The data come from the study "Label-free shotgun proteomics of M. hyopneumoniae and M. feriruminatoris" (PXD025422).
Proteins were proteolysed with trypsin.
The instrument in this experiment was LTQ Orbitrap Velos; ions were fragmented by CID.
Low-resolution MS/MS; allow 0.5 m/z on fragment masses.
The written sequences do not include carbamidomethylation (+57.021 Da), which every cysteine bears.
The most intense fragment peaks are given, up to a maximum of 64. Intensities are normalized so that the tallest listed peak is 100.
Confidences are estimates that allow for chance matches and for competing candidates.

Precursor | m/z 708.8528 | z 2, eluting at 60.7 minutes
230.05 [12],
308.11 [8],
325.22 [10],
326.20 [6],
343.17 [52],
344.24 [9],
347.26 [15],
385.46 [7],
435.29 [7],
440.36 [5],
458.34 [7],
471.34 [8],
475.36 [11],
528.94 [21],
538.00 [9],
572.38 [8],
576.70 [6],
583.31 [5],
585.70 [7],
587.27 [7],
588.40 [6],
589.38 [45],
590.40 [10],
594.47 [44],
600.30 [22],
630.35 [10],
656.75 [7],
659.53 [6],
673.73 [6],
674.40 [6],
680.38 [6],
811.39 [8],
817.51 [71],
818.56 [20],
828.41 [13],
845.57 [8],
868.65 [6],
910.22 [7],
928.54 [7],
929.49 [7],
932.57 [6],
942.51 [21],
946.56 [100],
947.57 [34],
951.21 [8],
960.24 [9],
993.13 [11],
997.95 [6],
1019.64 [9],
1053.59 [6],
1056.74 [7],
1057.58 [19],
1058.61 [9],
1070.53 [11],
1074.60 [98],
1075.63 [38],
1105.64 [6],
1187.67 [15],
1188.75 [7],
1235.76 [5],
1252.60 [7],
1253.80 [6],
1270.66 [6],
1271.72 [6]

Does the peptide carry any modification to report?
No, none to report.

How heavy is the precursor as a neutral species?
1415.691 Da, calculated as (m/z − 1.00728) × 2.

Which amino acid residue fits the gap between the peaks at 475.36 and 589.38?
They sit 114.02 apart, and that matches asparagine (N) (residue mass 114.04).

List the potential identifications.
1. NDIQEDLNQSIK (prob. 99%)

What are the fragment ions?
230.05 is b2, 325.22 is b3-H2O, 343.17 is b3, 347.26 is y3, 458.34 is y4-NH3, 471.34 is b4, 475.36 is y4, 528.94 is y9-H2O++, 538.00 is y9++, 583.31 is b5-NH3, 589.38 is y5, 590.40 is y5 isotope, 594.47 is y10++, 600.30 is b5, 811.39 is b7-NH3, 817.51 is y7, 818.56 is y7 isotope, 828.41 is b7, 928.54 is y8-H2O, 929.49 is y8-NH3, 942.51 is b8, 946.56 is y8, 947.57 is y8 isotope, 1053.59 is b9-NH3, 1057.58 is y9-NH3, 1058.61 is y9-NH3 isotope, 1070.53 is b9, 1074.60 is y9, 1075.63 is y9 isotope, 1187.67 is y10, 1188.75 is y10 isotope, 1252.60 is b11-H2O, 1253.80 is b11-H2O isotope, 1270.66 is b11, 1271.72 is b11 isotope